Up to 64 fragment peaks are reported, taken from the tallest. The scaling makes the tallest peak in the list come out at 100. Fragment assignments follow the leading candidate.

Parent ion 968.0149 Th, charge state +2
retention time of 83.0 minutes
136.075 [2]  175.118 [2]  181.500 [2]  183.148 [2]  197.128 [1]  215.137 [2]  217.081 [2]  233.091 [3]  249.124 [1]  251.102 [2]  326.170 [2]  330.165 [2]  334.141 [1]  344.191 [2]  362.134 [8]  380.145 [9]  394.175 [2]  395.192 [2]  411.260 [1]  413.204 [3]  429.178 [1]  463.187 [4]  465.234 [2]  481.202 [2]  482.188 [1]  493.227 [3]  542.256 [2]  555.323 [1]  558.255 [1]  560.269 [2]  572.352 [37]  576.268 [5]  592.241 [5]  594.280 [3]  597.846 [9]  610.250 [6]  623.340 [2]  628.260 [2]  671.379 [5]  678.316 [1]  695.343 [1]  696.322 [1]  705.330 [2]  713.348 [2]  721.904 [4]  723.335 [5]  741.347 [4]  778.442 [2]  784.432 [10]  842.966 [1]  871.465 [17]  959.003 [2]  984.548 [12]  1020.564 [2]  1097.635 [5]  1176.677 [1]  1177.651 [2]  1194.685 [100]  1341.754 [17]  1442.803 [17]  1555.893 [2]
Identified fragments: 175.118 [y1 +R], 572.352 [y5], 784.432 [y7 +PD], 871.465 [y8 +S], 984.548 [y9 +L], 1097.635 [y10 +I], 1194.685 [y11 +P], 597.846 [y11^2+], 1341.754 [y12 +F], 671.379 [y12^2+], 1442.803 [y13 +T], 721.904 [y13^2+], 1555.893 [y14 +I], 778.442 [y14^2+], 842.966 [y15^2+ +E], 251.102 [b2 +YS], 380.145 [b3 +E], 493.227 [b4 +I], 594.280 [b5 +T], 741.347 [b6 +F], 555.323 [y5-NH3], 1176.677 [y11-H2O], 1177.651 [y11-NH3], 233.091 [b2-H2O], 362.134 [b3-H2O], 576.268 [b5-H2O], 723.335 [b6-H2O], 465.234 [a4], 713.348 [a6], 959.003 [p-H2O^2+], 197.128 [internal-IT-H2O], 215.137 [internal-IT], 217.081 [internal-SE], 249.124 [internal-TF], 330.165 [internal-SEI], 411.260 [internal-PILS], 413.204 [internal-LSPD], 623.340 [internal-PILSPD], 136.075 [imm(Y)]
Peptide call: YSEITFPILSPDPATKR
Confidence: 99%
Runners-up: none
Formula: C89H139N21O27 | Intensity explained: 87% | Protein's organism: Pisum sativum | Residues whose order the peaks leave open: Y1-S2, P11-D12, P13-K16

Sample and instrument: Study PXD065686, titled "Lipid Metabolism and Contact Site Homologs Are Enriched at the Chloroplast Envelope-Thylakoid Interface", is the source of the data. The material is from Lathyrus oleraceus. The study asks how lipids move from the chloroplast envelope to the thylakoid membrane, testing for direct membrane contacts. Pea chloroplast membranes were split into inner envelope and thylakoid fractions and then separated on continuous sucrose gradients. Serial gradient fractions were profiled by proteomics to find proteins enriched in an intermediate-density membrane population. Sample details: material: chloroplast membrane fraction; extract: sucrose gradient membrane fraction, in-gel tryptic digest. Enzymatic digestion was performed using trypsin. Run on Orbitrap Eclipse.